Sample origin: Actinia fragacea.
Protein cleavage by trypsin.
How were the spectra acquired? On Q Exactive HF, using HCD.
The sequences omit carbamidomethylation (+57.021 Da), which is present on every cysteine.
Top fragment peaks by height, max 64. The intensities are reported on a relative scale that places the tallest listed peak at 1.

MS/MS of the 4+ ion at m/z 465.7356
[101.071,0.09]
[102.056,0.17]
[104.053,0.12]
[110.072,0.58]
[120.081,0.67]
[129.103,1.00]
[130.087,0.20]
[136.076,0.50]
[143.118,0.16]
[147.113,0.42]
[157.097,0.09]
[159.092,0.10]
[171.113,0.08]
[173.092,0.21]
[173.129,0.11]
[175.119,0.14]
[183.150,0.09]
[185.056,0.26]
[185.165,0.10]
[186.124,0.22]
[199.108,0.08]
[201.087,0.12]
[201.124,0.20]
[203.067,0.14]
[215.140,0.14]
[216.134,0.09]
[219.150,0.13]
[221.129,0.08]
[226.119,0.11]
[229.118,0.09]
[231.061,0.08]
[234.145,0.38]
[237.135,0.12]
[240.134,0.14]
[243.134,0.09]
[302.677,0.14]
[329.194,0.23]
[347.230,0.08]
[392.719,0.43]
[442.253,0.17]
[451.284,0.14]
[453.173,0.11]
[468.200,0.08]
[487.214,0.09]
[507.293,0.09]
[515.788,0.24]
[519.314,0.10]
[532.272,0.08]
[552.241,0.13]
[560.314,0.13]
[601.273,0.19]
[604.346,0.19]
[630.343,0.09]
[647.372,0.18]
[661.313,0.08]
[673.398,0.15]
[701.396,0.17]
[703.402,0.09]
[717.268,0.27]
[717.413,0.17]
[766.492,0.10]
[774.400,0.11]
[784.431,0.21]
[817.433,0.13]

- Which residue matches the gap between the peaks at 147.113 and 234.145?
  Observed difference: 87.032. Matching residue: serine (S). Residue mass: 87.032.

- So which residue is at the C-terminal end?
  K, that is, lysine.

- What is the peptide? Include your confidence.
  DDNKEDIFVHQTAISK (confidence 99%)

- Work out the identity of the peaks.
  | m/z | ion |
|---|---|
| 101.071 | imm(Q) |
| 102.056 | imm(E) |
| 110.072 | imm(H) |
| 120.081 | imm(F) |
| 129.103 | y1-H2O |
| 130.087 | y1-NH3 |
| 147.113 | y1 |
| 201.124 | y4-NH3^2 |
| 203.067 | a2 |
| 216.134 | y2-H2O |
| 231.061 | b2 |
| 234.145 | y2 |
| 347.230 | y3 |
| 392.719 | y7^2 |
| 442.253 | y8^2 |
| 487.214 | int. DNKE |
| 515.788 | y9^2 |
| 519.314 | y5 |
| 630.343 | y6-NH3 |
| 647.372 | y6 |
| 717.268 | b6 |
| 784.431 | y7 |

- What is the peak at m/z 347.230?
  The m/z 347.230 peak is y3, meaning the last 3 residues (ISK), charge 1+.